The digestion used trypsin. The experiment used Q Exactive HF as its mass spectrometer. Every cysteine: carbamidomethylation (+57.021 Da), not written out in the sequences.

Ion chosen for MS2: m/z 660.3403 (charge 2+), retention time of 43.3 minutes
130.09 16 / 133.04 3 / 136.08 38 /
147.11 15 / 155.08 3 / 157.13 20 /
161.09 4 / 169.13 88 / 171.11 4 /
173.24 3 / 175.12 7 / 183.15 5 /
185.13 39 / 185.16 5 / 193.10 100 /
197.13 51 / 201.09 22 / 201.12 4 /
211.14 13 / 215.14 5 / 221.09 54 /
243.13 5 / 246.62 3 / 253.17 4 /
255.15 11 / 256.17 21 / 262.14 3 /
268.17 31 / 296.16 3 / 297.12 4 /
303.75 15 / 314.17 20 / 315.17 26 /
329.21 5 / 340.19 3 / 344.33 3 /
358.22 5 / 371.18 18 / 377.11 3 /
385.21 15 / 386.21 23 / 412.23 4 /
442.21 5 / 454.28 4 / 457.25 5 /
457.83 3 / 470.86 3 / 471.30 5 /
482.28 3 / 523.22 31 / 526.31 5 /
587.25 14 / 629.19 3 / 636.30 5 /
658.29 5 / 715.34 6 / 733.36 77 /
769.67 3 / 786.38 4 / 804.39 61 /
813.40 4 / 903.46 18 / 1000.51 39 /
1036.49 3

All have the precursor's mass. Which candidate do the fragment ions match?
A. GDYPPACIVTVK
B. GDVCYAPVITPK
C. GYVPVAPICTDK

C, i.e. GYVPVAPICTDK.

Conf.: 99%
Identified fragments: 130.09 (y1-NH3), 133.04 (immonium C(cam)), 136.08 (immonium Y), 147.11 (y1), 169.13 (int VP-CO), 171.11 (int VA), 183.15 (int PI-CO), 193.10 (a2), 197.13 (int VP), 211.14 (int PI), 221.09 (b2), 262.14 (y2), 268.17 (int PVA), 371.18 (int PIC), 377.11 (int CTD), 442.21 (int APIC), 523.22 (y4), 587.25 (int PICTD), 636.30 (y5), 715.34 (y6-H2O), 733.36 (y6), 786.38 (y7-H2O), 804.39 (y7), 903.46 (y8), 1000.51 (y9)